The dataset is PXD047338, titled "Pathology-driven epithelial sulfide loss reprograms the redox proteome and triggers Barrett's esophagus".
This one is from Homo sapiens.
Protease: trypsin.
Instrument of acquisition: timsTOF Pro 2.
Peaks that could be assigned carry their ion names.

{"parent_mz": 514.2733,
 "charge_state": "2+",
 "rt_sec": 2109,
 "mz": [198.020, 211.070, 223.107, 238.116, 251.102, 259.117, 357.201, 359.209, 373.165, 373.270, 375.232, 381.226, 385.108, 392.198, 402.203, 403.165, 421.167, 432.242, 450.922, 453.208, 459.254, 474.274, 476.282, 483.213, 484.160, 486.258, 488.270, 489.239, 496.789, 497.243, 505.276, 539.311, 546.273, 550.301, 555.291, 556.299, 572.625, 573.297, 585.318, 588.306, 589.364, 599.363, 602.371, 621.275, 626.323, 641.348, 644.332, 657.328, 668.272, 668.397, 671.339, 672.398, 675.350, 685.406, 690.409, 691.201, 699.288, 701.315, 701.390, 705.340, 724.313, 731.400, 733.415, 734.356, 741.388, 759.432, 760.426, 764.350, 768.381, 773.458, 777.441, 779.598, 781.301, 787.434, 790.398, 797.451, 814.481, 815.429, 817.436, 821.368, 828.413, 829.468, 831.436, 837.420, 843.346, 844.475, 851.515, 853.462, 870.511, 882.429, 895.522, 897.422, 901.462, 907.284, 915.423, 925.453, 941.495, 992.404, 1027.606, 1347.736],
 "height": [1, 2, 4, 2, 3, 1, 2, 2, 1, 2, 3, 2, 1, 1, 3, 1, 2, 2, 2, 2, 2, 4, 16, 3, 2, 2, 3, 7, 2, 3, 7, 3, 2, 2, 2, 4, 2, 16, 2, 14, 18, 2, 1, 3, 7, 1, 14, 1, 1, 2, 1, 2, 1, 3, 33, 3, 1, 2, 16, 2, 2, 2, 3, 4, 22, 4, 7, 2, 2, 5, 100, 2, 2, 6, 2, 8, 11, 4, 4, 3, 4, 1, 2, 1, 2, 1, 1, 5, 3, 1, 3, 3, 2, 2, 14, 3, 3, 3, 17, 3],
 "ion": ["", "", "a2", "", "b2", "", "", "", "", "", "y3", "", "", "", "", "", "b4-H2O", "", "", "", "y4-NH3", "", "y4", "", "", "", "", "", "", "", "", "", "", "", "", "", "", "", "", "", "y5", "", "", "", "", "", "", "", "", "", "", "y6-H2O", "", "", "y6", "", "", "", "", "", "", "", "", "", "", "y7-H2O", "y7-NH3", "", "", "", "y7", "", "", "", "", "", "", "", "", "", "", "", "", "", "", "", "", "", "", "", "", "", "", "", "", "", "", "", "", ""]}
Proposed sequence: SYSTLTTVR
Reliability: 99%
Elemental formula: C44H74N12O16; Mass error: -2.5 ppm; Matched intensity: 37%; Bond coverage: 5 of 8; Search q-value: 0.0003; Protein match: Nectin-4 (NECTIN4, Q96NY8); Species: Homo sapiens; Measured neutral mass: 1026.532 Da; Order not fixed by the main ion series: S1-Y2, T7-R9